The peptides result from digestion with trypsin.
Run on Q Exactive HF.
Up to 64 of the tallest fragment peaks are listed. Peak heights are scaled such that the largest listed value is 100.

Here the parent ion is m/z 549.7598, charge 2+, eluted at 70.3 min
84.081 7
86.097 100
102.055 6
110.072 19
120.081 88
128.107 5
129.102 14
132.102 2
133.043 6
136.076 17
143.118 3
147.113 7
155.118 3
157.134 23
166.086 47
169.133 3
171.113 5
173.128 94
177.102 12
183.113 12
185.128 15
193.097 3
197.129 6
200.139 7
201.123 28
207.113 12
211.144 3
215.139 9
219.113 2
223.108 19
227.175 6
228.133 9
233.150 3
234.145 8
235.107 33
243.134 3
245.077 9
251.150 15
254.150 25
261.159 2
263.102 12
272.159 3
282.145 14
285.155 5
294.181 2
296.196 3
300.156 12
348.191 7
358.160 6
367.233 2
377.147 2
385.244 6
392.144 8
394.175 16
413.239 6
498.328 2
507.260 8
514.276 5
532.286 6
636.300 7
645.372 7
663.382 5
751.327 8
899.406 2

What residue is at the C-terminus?
K = lysine.

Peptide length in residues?
Residue count: 9.

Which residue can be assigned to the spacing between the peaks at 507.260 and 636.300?
Spacing 129.040 -> glutamate (E), residue mass 129.043.

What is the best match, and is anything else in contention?
#1 SLFDELC[Carbamidomethyl]SK (99%)

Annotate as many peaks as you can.
84.081 Imm-K-17; 86.097 Imm-L/I; 102.055 Imm-E; 120.081 Imm-F; 129.102 y1-18; 133.043 Imm-C(cam); 147.113 y1; 173.128 a2; 183.113 b2-18; 201.123 b2; 215.139 int(EL-28); 234.145 y2; 235.107 int(FD-28); 243.134 int(EL); 245.077 int(DE); 261.159 int(LF); 263.102 int(FD); 348.191 b3; 358.160 int(DEL); 377.147 y3-17; 392.144 int(FDE); 394.175 y3; 507.260 y4; 636.300 y5; 751.327 y6

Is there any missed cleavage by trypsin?
It has none.

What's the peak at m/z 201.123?
You are looking at b2 at m/z 201.123, which corresponds to the first 2 residues (SL), charge 1+.